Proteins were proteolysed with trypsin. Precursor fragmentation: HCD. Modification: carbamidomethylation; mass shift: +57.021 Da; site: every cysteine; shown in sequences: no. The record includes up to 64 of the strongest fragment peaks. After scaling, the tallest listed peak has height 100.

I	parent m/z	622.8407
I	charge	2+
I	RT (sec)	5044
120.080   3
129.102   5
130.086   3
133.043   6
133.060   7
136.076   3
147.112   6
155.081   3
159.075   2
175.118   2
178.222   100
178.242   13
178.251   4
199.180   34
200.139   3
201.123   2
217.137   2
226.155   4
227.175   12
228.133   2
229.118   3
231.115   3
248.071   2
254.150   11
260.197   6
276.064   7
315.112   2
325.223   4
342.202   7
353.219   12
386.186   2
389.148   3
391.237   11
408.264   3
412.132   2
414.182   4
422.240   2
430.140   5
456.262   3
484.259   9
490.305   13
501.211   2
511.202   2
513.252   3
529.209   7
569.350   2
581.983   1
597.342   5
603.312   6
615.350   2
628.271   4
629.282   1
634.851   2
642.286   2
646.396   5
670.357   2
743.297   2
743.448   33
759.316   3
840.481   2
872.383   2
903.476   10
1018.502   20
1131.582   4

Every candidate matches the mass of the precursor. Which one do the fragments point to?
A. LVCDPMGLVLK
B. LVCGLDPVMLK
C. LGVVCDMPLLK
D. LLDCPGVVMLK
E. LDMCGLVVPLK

D. Match counts for b and y ions: 3 for A, 5 for B, 3 for C, 11 for D and 4 for E.

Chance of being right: 99%
Fragment ions:
129.10  y1-18
130.09  y1-17
133.04  immonium C(cam)
147.11  y1
199.18  a2
227.18  b2
254.15  int PGV
260.20  y2
315.11  int CPG
342.20  b3
353.22  int PGVV
389.15  int LDC
391.24  y3
414.18  int CPGV
430.14  int DCPG
484.26  int PGVVM
490.31  y4
597.34  int PGVVML
646.40  y6
743.45  y7
903.48  y8
1018.50  y9
1131.58  y10